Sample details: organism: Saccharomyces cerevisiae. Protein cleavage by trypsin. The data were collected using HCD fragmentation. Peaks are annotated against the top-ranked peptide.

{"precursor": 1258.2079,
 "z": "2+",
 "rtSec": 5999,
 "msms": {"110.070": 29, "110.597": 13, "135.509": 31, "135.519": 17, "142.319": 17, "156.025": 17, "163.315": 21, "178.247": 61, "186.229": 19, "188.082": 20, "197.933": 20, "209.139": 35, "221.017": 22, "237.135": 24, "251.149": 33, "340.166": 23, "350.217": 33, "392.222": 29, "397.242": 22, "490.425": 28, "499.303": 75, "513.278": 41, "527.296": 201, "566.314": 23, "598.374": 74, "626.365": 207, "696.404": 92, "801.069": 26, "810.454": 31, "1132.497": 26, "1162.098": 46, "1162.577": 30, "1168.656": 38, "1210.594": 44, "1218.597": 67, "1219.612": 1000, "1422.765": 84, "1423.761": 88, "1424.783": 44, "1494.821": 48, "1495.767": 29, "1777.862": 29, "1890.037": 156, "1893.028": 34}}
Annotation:
696.404	y6
810.454	y7
1422.765	y13
1890.037	y18
527.296	b4
626.365	b5
499.303	a4
598.374	a5
350.217	internal IHV
397.242	internal VPTV
110.070	imm(H)
1423.761	y13 iso1
Peptide candidates:
- YIIHVPTVVAPSAPIFNPQNPLK - 60%
Neutral mass: 2514.401 Da